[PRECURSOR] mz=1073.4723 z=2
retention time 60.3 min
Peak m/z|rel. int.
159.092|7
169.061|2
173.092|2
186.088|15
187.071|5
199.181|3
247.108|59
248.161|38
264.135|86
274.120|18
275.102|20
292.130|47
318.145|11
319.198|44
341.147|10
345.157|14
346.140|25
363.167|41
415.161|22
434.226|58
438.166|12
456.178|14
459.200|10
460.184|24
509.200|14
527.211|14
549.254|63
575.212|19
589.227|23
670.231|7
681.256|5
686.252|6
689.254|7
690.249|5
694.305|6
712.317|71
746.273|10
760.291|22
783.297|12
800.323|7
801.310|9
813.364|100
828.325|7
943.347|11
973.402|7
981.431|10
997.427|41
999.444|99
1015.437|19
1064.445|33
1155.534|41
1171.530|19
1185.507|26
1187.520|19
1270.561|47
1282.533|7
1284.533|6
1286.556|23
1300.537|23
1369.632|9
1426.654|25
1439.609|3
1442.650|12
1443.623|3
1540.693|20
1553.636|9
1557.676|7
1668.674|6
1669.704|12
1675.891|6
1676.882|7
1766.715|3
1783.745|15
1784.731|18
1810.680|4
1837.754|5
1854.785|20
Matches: no confident match

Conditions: Taxon: Plasmodium falciparum 3D7. The sample: strain: 3D7. The protease here was trypsin. Instrument: Q Exactive HF-X (fragmentation by HCD).